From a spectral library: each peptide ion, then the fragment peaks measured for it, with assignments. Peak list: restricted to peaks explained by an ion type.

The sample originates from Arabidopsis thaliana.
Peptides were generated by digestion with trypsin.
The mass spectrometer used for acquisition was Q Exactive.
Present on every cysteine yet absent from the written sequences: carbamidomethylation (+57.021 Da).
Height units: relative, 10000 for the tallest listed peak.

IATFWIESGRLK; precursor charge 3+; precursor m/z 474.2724
```text
435.208|1232 <internal-TFW>
486.271|999 <y8-NH3^2+>
494.785|2074 <y8^2+>
506.238|823 <internal-ATFW>
560.354|4314 <y5>
568.325|1260 <y9^2+>
601.321|625 <b5-H2O>
645.357|1255 <y11-H2O^2+>
654.363|1757 <y11^2+>
671.384|1409 <y6-H2O>
689.397|10000 <y6>
802.482|8252 <y7>
988.563|6978 <y8>
```
Certainty: 0.99